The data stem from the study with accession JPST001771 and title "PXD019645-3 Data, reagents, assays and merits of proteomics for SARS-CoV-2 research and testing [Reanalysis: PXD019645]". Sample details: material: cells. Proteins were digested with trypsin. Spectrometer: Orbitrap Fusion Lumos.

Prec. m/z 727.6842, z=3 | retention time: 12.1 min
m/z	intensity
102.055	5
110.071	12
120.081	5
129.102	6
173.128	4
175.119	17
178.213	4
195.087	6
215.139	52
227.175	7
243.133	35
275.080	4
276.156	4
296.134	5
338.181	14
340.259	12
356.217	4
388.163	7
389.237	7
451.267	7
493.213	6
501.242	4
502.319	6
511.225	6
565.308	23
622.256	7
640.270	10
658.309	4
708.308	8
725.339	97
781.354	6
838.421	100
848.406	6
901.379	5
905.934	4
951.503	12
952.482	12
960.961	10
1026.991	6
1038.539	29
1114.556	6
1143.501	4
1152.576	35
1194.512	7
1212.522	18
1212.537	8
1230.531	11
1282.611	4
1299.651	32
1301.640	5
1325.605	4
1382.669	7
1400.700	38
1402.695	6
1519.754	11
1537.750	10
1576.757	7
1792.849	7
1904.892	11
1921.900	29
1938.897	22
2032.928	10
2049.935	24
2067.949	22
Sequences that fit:
#1 IEENTGHTFNSLLC[Carbamidomethyl]NLYR [almost certain, 99%]
Elemental formula: C94H145N27O31S
Calculated monoisotopic mass: 2180.0321 Da
Mass error: -0.6 ppm
Intensity explained: 82%
Backbone bonds with an ion: 15 of 17
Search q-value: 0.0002
Marked peaks: 102.055 = Imm-E; 110.071 = Imm-H; 120.081 = Imm-F; 175.119 = y1; 195.087 = internal GH; 215.139 = a2; 227.175 = internal LL; 243.133 = b2; 275.080 = internal C[Carbamidomethyl]N; 296.134 = internal TGH; 338.181 = y2; 388.163 = internal LC[Carbamidomethyl]N; 451.267 = y3; 565.308 = y4; 708.308 = y5-17; 725.339 = y5; 781.354 = b7; 838.421 = y6; 848.406 = y14^2; 951.503 = y7; 960.961 = y16-18^2; 1038.539 = y8; 1143.501 = b10; 1152.576 = y9; 1212.522 = b11-18; 1230.531 = b11; 1282.611 = y10-17; 1299.651 = y10; 1325.605 = b12-18; 1382.669 = y11-18; 1400.700 = y11; 1519.754 = y12-18; 1537.750 = y12; 1576.757 = y13-18; 1792.849 = y15-17; 1921.900 = y16-17; 1938.897 = y16; 2049.935 = y17-18; 2067.949 = y17